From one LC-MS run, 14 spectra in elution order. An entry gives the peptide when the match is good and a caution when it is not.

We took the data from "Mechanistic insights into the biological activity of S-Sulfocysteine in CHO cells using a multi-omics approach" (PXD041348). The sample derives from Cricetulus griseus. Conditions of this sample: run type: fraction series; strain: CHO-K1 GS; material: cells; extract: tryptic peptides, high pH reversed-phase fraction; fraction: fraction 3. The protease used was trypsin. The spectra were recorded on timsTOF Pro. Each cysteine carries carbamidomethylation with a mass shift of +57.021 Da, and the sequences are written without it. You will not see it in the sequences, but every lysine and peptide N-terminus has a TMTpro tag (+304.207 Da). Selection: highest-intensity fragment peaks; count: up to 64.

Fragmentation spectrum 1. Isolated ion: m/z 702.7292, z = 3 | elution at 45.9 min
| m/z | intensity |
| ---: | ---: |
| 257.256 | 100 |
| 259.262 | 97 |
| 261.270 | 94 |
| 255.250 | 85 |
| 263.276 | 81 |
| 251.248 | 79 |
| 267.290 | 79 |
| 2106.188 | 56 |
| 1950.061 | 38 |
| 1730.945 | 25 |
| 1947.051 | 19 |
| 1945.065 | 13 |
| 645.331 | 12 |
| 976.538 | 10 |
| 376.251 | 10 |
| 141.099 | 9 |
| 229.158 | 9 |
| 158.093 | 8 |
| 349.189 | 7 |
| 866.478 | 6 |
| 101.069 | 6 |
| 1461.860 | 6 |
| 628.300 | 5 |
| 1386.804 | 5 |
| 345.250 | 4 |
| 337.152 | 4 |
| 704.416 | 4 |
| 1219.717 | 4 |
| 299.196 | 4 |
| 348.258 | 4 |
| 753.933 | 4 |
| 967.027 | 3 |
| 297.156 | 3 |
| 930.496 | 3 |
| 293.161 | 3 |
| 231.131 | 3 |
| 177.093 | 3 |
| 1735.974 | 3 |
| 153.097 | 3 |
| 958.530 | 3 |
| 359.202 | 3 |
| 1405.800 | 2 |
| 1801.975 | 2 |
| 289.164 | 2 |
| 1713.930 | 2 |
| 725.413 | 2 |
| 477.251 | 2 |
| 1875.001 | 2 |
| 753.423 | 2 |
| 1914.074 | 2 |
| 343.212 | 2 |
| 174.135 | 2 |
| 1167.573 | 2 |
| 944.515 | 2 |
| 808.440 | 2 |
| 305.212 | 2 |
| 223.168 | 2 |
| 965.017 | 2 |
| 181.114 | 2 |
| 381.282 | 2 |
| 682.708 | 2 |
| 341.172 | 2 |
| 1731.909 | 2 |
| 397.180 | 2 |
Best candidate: APQGTQAAKPAQSSR
Confidence: fairly confident
Alternative assignments: none
Precursor error: -8.6 ppm | Intensity explained: 16% | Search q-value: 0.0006
Assignments: y3 = 349.189, y4 = 477.251, y6 = 645.331, y9 = 1219.717, y12++ = 753.423, y14 = 1730.945, b1 = 376.251, b7 = 958.530, b9 = 1461.860, y1-NH3 = 158.093, y6-NH3 = 628.300, y13-H2O++ = 808.440, y14-NH3 = 1713.930, b14-H2O = 1914.074, a1 = 348.258, precursor = 2106.188

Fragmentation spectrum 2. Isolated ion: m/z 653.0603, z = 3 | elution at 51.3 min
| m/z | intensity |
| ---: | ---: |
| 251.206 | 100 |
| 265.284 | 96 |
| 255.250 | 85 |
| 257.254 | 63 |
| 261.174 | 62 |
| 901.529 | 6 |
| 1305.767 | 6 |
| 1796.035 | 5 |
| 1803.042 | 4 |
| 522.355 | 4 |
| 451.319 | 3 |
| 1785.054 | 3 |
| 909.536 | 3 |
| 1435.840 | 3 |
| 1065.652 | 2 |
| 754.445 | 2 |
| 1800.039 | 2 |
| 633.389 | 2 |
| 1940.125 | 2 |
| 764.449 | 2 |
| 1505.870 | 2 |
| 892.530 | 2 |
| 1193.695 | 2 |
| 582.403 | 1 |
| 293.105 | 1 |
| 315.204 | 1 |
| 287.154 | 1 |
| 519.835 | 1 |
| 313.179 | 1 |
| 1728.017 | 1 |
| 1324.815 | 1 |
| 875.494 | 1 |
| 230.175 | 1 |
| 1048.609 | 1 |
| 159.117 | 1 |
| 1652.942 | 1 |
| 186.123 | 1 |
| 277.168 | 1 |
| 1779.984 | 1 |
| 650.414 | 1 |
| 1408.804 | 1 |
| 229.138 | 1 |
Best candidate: KGDGVQNQAK
Confidence: fairly confident
Alternative assignments: none
Precursor error: +0.8 ppm | Intensity explained: 5% | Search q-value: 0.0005
Assignments: y1 = 451.319, y2 = 522.355, y3 = 650.414, y4 = 764.449, y5 = 892.530, y7 = 1048.609, b5 = 1065.652, b6 = 1193.695, b8 = 1435.840, y3-NH3 = 633.389, y5-NH3 = 875.494

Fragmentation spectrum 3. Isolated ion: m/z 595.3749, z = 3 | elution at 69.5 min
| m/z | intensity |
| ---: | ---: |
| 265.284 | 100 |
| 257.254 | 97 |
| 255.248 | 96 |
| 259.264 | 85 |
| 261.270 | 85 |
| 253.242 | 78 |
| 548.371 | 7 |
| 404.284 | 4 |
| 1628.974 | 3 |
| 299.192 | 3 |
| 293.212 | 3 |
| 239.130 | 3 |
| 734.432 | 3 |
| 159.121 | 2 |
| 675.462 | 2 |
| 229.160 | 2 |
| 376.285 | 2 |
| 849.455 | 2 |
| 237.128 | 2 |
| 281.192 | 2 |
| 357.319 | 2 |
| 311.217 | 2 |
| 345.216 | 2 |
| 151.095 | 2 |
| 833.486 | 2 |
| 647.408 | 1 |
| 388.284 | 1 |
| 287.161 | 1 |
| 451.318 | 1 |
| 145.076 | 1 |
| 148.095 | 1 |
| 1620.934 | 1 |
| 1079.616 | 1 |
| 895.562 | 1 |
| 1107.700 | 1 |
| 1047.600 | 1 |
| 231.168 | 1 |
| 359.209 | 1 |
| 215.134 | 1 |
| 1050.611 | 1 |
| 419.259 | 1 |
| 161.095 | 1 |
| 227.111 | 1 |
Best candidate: VKVDGEPK
Confidence: fairly confident
Alternative assignments: none
Precursor error: +0.2 ppm | Intensity explained: 4% | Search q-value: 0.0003
Assignments: y1 = 451.318, y2 = 548.371, y4 = 734.432, y5 = 849.455, b1 = 404.284, b5 = 1107.700, y4-NH3++ = 359.209, a1 = 376.285

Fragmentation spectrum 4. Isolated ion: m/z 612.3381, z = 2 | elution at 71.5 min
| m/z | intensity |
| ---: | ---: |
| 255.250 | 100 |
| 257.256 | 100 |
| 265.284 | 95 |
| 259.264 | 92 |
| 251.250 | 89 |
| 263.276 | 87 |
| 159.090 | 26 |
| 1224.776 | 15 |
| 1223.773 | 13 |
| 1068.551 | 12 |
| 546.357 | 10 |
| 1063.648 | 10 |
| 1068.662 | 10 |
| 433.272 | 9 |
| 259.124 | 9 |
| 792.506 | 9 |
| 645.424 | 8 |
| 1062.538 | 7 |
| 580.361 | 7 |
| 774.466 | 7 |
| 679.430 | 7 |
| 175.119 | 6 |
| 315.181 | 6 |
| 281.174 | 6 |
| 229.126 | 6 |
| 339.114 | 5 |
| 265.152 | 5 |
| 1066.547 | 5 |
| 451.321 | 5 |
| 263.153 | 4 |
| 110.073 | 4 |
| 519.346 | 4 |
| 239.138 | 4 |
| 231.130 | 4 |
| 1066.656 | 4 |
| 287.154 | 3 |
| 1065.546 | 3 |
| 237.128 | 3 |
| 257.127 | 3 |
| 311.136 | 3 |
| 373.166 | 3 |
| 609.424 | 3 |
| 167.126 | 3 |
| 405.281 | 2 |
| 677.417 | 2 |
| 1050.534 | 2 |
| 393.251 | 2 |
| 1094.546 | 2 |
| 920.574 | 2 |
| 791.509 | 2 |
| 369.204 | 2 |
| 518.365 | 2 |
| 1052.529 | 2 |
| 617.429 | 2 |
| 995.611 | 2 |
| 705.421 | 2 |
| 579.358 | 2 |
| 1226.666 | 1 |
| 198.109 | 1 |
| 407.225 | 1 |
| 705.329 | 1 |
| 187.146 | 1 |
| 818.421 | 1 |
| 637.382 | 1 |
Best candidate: TIWQESR
Confidence: fairly confident
Alternative assignments: none
Precursor error: -1.2 ppm | Intensity explained: 5% | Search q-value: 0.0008
Assignments: y1 = 175.119, y5 = 705.329, y6 = 818.421, b2 = 519.346, b3 = 705.421, imm W = 159.090

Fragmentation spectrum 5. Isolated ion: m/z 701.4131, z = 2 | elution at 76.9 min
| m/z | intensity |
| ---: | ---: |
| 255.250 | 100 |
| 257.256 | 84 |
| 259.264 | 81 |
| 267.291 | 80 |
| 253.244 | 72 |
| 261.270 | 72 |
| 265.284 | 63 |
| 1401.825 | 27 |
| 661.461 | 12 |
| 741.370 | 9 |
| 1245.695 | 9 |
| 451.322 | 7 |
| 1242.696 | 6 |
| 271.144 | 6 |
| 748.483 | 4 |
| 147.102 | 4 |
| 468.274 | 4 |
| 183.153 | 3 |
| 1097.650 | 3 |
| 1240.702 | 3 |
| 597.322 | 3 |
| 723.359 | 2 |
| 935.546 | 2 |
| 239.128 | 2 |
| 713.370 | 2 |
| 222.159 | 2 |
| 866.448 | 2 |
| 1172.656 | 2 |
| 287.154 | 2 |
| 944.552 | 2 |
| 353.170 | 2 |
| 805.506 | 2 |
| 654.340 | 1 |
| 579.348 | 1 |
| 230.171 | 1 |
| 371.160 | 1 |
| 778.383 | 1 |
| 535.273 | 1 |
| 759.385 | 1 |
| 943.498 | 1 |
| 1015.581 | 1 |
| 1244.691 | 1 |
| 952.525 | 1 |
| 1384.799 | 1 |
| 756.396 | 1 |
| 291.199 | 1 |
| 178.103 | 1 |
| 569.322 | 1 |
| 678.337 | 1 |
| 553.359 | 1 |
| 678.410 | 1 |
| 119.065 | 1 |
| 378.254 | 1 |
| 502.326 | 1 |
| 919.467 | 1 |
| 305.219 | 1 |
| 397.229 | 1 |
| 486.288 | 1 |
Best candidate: EYGSPLK
Confidence: fairly confident
Alternative assignments: none
Precursor error: -3.1 ppm | Intensity explained: 10% | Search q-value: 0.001
Assignments: y1 = 451.322, y3 = 661.461, y4 = 748.483, y5 = 805.506, b2 = 597.322, b3 = 654.340, b4 = 741.370, b4-H2O = 723.359, a2 = 569.322, precursor = 1401.825

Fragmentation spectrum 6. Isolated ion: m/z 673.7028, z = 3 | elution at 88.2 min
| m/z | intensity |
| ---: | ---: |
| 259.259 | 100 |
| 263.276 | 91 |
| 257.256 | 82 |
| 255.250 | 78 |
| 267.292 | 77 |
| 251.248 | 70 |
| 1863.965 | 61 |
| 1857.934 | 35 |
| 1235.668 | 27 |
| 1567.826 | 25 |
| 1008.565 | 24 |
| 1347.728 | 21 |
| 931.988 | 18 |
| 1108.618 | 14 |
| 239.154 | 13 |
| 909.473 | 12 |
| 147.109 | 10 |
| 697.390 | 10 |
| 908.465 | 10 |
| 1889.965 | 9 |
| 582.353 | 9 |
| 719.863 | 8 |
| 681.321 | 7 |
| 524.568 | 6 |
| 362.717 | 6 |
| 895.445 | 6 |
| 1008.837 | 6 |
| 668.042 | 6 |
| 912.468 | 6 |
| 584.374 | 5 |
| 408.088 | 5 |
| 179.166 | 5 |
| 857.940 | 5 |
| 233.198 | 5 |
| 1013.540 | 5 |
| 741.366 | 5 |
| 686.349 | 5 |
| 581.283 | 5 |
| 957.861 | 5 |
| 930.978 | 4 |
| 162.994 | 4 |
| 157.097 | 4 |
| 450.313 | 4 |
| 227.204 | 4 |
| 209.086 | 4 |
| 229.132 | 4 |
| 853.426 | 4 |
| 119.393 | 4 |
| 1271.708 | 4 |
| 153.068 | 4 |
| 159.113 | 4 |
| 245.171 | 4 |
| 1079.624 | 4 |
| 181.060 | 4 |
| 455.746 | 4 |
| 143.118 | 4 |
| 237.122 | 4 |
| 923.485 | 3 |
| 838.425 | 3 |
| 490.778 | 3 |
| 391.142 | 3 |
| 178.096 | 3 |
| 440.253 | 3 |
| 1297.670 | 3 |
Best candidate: RFDDAVVQSDMK
Confidence: fairly confident
Alternative assignments: none
Precursor error: +5.6 ppm | Intensity explained: 7% | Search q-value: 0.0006
Assignments: y2 = 582.353, y3 = 697.390, y5 = 912.468, b4 = 838.425, b5 = 909.473, b8 = 1235.668, y5-NH3 = 895.445

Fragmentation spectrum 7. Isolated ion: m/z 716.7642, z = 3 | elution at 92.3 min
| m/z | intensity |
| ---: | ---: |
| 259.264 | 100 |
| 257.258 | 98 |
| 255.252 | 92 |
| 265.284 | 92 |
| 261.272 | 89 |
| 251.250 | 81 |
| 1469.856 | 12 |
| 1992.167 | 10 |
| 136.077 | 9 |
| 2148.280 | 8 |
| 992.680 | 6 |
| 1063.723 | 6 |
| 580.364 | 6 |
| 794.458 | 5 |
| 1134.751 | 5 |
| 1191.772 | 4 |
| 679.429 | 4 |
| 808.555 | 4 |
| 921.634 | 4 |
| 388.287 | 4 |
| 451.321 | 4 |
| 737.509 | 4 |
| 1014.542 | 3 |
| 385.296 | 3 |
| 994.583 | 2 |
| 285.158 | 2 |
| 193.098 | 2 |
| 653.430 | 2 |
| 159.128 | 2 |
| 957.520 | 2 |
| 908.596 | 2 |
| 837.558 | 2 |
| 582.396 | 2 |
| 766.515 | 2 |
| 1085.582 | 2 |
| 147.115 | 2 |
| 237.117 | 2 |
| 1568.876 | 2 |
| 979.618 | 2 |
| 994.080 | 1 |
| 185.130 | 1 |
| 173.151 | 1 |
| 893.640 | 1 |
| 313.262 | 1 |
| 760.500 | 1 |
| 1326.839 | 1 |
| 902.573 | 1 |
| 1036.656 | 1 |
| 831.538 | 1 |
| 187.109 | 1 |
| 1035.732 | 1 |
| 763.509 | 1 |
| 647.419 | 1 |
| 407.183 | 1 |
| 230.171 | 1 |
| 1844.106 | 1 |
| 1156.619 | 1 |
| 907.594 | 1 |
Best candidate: KALAAAGYDVEK
Confidence: fairly confident
Alternative assignments: none
Precursor error: -3.0 ppm | Intensity explained: 13% | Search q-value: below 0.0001
Assignments: y1 = 451.321, y2 = 580.364, y3 = 679.429, y4 = 794.458, y5 = 957.520, y6 = 1014.542, y7 = 1085.582, y8 = 1156.619, b1 = 737.509, b2 = 808.555, b3 = 921.634, b4 = 992.680, b5 = 1063.723, b6 = 1134.751, b7 = 1191.772, b9 = 1469.856, a3 = 893.640, precursor = 2148.280, imm Y = 136.077

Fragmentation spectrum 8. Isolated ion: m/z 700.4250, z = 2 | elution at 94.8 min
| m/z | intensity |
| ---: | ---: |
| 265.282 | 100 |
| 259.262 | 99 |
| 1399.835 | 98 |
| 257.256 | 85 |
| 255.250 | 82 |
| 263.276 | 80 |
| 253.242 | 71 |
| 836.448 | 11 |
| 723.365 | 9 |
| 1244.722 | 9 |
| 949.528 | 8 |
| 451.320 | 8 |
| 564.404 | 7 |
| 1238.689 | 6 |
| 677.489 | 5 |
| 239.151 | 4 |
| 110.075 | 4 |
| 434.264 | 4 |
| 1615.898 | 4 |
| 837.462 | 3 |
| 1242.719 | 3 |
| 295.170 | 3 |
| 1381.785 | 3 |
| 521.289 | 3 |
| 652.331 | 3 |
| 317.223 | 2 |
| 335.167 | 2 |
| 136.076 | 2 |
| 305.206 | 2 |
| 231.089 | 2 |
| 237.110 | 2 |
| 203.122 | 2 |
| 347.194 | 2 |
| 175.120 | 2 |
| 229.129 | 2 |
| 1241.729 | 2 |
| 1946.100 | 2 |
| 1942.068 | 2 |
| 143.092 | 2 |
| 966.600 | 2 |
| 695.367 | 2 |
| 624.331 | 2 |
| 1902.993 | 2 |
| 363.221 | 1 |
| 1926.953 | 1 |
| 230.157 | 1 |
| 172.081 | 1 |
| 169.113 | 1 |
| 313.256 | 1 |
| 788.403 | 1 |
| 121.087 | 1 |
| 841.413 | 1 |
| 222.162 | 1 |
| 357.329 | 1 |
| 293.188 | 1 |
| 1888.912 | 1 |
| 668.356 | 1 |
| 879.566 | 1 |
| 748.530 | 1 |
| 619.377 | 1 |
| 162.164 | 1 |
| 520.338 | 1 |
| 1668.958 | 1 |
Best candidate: ESMAIIK
Confidence: fairly confident
Alternative assignments: none
Precursor error: -3.4 ppm | Intensity explained: 8% | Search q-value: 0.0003
Assignments: y1 = 451.320, y2 = 564.404, y3 = 677.489, y4 = 748.530, y5 = 879.566, y6 = 966.600, b2 = 521.289, b3 = 652.331, b4 = 723.365, b5 = 836.448, b6 = 949.528, a3 = 624.331, a4 = 695.367

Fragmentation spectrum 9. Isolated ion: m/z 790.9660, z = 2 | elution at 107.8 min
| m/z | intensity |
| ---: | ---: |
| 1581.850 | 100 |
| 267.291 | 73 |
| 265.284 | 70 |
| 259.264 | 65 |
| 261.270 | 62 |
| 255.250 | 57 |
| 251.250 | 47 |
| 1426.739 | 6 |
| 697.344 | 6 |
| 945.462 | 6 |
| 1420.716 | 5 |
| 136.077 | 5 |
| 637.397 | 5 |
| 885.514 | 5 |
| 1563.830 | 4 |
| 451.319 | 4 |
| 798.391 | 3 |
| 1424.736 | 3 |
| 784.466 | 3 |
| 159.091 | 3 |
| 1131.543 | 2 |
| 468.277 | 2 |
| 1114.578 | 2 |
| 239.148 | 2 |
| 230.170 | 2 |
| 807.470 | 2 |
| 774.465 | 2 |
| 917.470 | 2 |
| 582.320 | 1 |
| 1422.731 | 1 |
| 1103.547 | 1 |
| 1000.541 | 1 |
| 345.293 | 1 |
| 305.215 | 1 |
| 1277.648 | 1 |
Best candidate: GIALDPAMGK
Confidence: tentative
Alternative assignments: none
Assignments: y1 = 451.319, y5 = 807.470, b5 = 774.465, whole tag = 305.215

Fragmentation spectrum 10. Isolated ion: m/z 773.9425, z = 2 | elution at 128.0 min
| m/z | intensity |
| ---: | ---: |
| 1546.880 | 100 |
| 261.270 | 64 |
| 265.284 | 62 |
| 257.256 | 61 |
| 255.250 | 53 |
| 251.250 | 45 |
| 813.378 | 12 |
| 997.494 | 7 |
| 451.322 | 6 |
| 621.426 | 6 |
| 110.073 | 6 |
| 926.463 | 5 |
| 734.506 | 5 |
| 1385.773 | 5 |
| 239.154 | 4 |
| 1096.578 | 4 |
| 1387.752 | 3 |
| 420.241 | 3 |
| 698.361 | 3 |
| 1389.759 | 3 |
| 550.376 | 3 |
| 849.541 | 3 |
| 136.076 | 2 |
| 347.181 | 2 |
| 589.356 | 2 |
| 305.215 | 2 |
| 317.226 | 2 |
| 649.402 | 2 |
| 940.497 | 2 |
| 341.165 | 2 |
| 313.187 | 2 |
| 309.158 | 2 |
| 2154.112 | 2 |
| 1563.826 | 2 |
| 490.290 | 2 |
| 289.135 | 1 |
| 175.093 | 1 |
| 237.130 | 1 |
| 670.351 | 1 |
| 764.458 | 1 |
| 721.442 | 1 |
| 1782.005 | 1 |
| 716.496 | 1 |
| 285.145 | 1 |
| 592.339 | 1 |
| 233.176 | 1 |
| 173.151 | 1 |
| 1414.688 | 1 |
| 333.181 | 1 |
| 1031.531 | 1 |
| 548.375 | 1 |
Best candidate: DMFDIAVK
Confidence: fairly confident
Alternative assignments: none
Precursor error: -1.1 ppm | Intensity explained: 32% | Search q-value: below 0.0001
Assignments: y1 = 451.322, y3 = 621.426, y4 = 734.506, y5 = 849.541, b1 = 420.241, b3 = 698.361, b4 = 813.378, b5 = 926.463, b6 = 997.494, b7 = 1096.578, y4-H2O = 716.496, y6-NH3++ = 490.290, a3 = 670.351, precursor = 1546.880, whole tag = 305.215

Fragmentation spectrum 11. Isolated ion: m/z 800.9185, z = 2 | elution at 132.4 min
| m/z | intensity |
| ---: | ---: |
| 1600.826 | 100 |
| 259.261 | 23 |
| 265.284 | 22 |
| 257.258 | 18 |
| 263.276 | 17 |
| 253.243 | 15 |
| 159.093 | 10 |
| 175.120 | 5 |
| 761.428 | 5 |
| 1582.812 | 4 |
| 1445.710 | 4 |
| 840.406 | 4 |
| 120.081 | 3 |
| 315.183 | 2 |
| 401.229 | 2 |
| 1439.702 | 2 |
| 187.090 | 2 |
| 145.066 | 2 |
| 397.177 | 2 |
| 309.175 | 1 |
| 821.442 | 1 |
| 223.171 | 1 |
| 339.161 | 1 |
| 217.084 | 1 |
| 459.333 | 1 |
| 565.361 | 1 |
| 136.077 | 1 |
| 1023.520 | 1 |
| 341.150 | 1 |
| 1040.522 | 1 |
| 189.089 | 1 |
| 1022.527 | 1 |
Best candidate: GSEFDLSWISR
Confidence: fairly confident
Alternative assignments: none
Precursor error: +0.4 ppm | Intensity explained: 51% | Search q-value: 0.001
Assignments: y1 = 175.120, y6 = 761.428, y8 = 1023.520, b5 = 840.406, b7 = 1040.522, b7-H2O = 1022.527, precursor = 1600.826, imm F = 120.081, imm W = 159.093

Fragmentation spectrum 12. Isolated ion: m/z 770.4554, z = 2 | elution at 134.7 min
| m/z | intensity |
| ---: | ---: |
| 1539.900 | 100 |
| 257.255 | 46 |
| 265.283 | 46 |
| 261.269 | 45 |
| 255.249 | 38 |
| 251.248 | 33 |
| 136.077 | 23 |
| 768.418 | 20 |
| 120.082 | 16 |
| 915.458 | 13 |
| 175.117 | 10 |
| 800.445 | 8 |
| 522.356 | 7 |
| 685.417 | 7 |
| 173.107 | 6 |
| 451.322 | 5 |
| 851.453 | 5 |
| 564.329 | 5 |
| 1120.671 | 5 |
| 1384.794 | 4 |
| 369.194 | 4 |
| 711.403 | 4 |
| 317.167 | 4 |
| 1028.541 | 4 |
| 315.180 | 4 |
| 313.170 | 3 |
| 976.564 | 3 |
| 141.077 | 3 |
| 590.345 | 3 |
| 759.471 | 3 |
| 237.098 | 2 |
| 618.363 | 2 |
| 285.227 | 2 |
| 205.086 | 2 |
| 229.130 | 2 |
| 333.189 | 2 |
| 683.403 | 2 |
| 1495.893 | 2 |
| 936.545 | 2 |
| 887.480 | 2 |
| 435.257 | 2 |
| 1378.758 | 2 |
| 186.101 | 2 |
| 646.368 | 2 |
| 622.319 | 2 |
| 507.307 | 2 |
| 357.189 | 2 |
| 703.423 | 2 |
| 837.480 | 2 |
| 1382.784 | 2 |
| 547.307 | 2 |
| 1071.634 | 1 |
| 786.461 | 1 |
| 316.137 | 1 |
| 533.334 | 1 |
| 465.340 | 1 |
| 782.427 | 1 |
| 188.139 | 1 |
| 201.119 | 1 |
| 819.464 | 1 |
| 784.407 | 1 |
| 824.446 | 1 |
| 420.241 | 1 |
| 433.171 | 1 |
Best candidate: DGLITTALLYR
Confidence: fairly confident
Alternative assignments: none
Precursor error: -2.0 ppm | Intensity explained: 30% | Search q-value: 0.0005
Assignments: y1 = 175.117, y7 = 837.480, y10 = 1120.671, b1 = 420.241, b3 = 590.345, b4 = 703.423, b7 = 976.564, y5-NH3 = 618.363, y7-H2O = 819.464, b4-H2O = 685.417, b5-H2O = 786.461, b8-H2O = 1071.634, precursor = 1539.900, imm Y = 136.077
Likely interfering peptide: TTGFGM[Oxidation]IYDSLDYAK, 3+, precursor 769.40. Ions: y1 = 451.322, b2 = 507.307, y2 = 522.356, b3 = 564.329, b5 = 768.418, y4 = 800.445, b6 = 915.458, b7 = 1028.541

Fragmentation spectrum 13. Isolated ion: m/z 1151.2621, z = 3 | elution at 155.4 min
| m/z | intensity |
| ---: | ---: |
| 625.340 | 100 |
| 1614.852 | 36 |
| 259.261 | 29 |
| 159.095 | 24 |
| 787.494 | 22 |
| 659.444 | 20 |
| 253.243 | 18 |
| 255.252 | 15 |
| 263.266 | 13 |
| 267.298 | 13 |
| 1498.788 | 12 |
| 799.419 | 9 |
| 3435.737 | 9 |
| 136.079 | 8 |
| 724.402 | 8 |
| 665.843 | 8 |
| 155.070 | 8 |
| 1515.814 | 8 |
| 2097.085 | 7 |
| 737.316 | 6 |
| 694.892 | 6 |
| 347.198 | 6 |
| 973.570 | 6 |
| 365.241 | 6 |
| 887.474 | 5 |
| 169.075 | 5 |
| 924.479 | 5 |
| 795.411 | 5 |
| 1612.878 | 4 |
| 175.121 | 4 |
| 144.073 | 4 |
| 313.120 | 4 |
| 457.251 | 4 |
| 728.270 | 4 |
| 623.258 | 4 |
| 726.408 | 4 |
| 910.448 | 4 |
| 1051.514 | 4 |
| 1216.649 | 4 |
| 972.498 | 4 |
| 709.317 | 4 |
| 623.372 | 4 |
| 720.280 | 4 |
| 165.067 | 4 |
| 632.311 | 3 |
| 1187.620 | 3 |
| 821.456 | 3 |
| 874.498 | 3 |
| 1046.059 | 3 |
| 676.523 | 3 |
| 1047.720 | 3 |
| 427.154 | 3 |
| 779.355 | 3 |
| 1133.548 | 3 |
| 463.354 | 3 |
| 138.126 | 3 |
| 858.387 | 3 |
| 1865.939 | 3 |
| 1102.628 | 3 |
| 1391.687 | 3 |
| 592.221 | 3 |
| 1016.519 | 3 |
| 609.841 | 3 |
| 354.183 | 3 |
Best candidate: QLIQWENNGQVYSLLNSGSEYVPAGPQR
Confidence: fairly confident
Alternative assignments: none
Precursor error: +4.4 ppm | Intensity explained: 44% | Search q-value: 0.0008
Assignments: y1 = 175.121, y4 = 457.251, y6 = 625.340, y7 = 724.402, y8 = 887.474, y9 = 1016.519, b3 = 659.444, b4 = 787.494, b5 = 973.570, b6 = 1102.628, b7 = 1216.649, b10 = 1515.814, b11 = 1614.852, y17-H2O++ = 910.448, b10-NH3 = 1498.788

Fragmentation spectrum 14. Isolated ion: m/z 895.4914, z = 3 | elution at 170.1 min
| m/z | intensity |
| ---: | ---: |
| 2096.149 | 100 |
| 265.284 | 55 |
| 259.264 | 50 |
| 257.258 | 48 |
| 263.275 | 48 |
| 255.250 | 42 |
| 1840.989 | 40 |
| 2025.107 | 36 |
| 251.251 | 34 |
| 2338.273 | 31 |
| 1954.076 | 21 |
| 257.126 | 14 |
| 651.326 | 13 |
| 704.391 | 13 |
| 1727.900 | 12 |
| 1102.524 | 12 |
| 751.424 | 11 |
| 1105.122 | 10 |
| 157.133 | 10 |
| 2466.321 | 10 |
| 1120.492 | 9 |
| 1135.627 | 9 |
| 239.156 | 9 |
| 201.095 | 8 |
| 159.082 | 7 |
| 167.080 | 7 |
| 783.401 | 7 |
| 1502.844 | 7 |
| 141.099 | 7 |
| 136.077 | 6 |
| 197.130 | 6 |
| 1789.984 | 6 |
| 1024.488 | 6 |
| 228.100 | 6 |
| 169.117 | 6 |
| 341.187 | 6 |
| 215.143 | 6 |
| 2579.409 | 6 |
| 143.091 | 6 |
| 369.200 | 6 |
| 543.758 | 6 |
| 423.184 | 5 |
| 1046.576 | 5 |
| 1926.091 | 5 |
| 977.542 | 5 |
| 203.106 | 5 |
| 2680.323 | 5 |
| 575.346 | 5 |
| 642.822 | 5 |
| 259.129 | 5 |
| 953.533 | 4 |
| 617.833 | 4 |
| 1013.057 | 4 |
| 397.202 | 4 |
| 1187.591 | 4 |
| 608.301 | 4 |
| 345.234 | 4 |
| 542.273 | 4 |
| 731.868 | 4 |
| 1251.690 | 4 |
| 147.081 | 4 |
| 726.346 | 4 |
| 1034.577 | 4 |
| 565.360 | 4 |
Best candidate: AAGAEPATCVLRPELLAAIEQLS
Confidence: confident
Alternative assignments: none
Precursor error: -0.6 ppm | Intensity explained: 34% | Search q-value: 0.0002
Assignments: b4 = 575.346, b5 = 704.391, b14 = 1727.900, b15 = 1840.989, b16 = 1954.076, b16++ = 977.542, b17 = 2025.107, b17++ = 1013.057, b18 = 2096.149, b19++ = 1105.122, b20 = 2338.273, b21 = 2466.321, b22 = 2579.409